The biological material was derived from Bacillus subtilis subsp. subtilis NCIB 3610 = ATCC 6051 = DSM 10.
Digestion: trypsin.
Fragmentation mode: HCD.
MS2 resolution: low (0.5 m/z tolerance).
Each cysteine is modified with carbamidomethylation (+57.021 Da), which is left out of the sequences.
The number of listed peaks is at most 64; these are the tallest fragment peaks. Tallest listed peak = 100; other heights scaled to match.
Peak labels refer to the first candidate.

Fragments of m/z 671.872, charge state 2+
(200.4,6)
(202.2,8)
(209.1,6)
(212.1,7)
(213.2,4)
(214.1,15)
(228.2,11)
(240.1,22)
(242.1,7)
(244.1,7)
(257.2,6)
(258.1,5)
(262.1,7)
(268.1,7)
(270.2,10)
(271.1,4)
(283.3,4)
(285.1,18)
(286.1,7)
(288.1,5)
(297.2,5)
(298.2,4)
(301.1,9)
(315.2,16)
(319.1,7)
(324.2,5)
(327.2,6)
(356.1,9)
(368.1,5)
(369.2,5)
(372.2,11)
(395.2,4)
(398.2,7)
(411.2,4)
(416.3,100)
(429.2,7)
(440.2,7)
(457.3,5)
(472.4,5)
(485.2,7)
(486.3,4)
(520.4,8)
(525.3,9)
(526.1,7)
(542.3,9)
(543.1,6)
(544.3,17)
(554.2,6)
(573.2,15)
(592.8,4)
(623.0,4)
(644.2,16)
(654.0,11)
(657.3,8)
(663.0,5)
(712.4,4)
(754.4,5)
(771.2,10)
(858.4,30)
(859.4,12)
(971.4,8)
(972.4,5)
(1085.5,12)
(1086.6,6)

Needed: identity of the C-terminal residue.
It is lysine (K).

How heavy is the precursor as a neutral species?
With 1.00728 as the proton mass, (m/z − 1.00728) × 2 = 1341.729 Da.

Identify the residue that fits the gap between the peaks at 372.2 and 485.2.
The distance between the peaks is 113.0, which fits the residue mass of leucine or isoleucine (L/I), 113.1.

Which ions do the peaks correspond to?
b3-H2O: 240.1
y2-H2O: 244.1
y2: 262.1
y3-H2O: 301.1
y3: 319.1
b4: 372.2
y4-H2O: 398.2
y4: 416.3
a5: 457.3
b5: 485.2
y5: 544.3
b6-H2O: 554.2
y11²⁺: 592.8
y6: 657.3
y7-NH3: 754.4
y8: 858.4
y8 M+1: 859.4
y9: 971.4
y9 M+1: 972.4
y10: 1085.5
y10 M+1: 1086.6

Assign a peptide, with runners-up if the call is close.
ASVNLSNLKPGDK
Estimated probability: 99%

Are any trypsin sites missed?
The peptide contains none.

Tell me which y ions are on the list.
y2, y3, y4, y5, y6, y8, y9, y10 and y11.

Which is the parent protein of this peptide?
Major biofilm matrix component (tasA, P54507), residues 53 to 65.

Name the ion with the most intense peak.
The peak at m/z 416.3 is the ion y4, which here means the last 4 residues (PGDK), charge 1+.